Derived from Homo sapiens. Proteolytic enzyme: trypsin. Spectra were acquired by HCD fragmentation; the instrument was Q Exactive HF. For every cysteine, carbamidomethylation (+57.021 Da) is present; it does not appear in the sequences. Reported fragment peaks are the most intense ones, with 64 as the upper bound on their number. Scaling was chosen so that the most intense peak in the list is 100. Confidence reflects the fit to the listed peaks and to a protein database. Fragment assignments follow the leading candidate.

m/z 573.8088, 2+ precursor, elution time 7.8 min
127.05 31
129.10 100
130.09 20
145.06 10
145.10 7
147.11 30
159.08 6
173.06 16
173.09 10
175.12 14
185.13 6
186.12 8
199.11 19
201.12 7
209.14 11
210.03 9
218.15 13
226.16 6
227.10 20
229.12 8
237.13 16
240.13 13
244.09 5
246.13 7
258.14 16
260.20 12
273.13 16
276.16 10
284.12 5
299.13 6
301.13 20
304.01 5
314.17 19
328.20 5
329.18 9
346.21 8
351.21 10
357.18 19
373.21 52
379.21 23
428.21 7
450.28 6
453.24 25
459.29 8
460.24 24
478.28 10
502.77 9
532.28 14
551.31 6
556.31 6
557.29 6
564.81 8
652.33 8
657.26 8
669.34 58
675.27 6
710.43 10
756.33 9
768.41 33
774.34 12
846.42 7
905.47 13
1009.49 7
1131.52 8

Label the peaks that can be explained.
y1 = 175.12 | a4 = 351.21 | b4 = 379.21 | a5 = 450.28 | y8^2 = 453.24 | b5 = 478.28 | y9^2 = 502.77 | y5 = 532.28 | prec-H2O^2 = 564.81 | y6 = 669.34 | y7 = 768.41 | y8 = 905.47

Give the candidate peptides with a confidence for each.
AAVHVHTNAAR
Posterior probability: 99%

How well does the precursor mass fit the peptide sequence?
From the calculated m/z, 573.8100, an error of -2.0 ppm follows.

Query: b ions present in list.
b4 and b5.

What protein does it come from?
Protein phosphatase 1F (PPM1F, P49593), residues 209 to 219.